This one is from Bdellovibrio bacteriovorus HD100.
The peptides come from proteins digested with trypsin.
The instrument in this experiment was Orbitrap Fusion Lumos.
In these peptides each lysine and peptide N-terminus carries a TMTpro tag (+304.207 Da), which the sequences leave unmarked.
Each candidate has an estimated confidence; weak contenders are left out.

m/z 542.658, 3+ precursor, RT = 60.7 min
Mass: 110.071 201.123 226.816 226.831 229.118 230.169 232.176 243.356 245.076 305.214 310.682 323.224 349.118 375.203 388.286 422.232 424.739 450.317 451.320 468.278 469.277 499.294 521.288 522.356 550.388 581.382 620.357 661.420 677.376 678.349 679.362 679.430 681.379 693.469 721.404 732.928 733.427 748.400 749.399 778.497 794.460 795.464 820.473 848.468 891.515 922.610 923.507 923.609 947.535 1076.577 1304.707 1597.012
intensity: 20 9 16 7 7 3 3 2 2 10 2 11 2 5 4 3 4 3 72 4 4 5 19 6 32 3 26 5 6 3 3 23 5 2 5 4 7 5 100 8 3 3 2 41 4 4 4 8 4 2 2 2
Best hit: SEVEVVEVK 0.99
Mods: only the fixed ones
Chemical formula: C60[13C]14H126N12[15N]4O23
Matched intensity: 68%
Source protein: Lipoprotein (Bd1037, Q6MP30)
Fragment ions: 749.399 -> b4, 451.320 -> y1, 848.468 -> b5, 550.388 -> y2, 620.357 -> b3, 679.430 -> y3, 521.288 -> b2, 305.214 -> cleaved tag, 201.123 -> internal EV-CO, 778.497 -> y4, 229.118 -> internal EV, 661.420 -> y3-H2O, 721.404 -> a4, 947.535 -> b6, 820.473 -> a5, 1076.577 -> b7